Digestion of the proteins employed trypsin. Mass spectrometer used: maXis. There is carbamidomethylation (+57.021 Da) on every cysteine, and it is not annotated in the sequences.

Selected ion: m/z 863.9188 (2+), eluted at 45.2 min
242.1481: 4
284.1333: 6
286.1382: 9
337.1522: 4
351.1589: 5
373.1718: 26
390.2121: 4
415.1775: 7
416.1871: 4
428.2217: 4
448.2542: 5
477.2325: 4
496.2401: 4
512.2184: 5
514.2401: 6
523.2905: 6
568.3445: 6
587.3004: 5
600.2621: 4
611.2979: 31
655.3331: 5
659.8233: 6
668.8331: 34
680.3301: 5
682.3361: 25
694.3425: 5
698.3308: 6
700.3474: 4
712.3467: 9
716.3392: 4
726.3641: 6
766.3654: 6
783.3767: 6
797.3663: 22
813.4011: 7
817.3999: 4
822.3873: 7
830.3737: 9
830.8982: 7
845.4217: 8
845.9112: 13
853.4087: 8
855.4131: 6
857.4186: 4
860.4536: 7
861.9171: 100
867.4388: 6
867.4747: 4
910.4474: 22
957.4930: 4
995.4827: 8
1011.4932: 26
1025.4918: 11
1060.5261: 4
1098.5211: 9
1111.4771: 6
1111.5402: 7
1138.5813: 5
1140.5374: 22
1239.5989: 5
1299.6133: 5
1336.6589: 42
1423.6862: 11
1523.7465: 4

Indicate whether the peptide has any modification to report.
Negative.

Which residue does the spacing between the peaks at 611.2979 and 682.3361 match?
For a gap of 71.0382, the match is alanine (A), with residue mass 71.0371.

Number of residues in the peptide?
A total of 17 residues.

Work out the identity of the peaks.
284.13 y3 | 286.14 b3-18 | 373.17 b4-18 | 415.18 y4 | 514.24 y5 | 587.30 b6 | 611.30 y6 | 655.33 int(PVETID) | 659.82 y13-18(2+) | 668.83 y13(2+) | 682.34 y7 | 698.33 b7-18 | 712.35 y14(2+) | 716.34 b7 | 797.37 y8 | 813.40 y16(2+) | 817.40 b8 | 855.41 p-17(2+) | 910.45 y9 | 1011.49 y10 | 1098.52 b11-18 | 1140.54 y11 | 1239.60 y12 | 1336.66 y13 | 1423.69 y14

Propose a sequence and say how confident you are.
TTTSPVETIDAPVMGAH [0.99]

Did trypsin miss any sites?
Missed sites: 0.

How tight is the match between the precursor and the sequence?
Computed m/z 863.9195, giving -0.8 ppm error.

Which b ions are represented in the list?
b6, b7 and b8.

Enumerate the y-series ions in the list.
y3, y4, y5, y6, y7, y8, y9, y10, y11, y12, y13, y14 and y16.